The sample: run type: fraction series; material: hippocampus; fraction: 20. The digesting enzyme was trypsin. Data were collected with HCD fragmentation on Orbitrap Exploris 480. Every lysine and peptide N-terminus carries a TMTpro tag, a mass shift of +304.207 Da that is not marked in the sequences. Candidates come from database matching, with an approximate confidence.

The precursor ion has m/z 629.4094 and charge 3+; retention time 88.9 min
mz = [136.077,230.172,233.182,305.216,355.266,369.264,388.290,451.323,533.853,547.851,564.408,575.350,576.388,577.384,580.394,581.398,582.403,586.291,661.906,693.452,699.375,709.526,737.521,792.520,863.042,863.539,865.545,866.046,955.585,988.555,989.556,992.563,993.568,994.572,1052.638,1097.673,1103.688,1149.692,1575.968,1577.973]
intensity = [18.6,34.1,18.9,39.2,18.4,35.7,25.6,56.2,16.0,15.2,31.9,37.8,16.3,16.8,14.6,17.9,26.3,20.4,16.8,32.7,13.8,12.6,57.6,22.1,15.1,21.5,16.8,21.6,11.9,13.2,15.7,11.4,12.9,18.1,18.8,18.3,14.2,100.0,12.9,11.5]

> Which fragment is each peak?
136.077	Imm-Y
305.216	tag ion
369.264	b1^2
451.323	y1
547.851	b4^2
564.408	y2
575.350	y7^2
586.291	internal-PPYVE
661.906	b6^2
693.452	y3
699.375	internal-PPYVEL
709.526	a1
737.521	b1
792.520	y4
955.585	y5
1052.638	y6
1149.692	y7

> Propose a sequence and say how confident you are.
  KPPYVELK: 99%

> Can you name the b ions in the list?
b1, b4 and b6.

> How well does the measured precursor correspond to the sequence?
From the calculated m/z, 629.4026, an error of +10.9 ppm follows.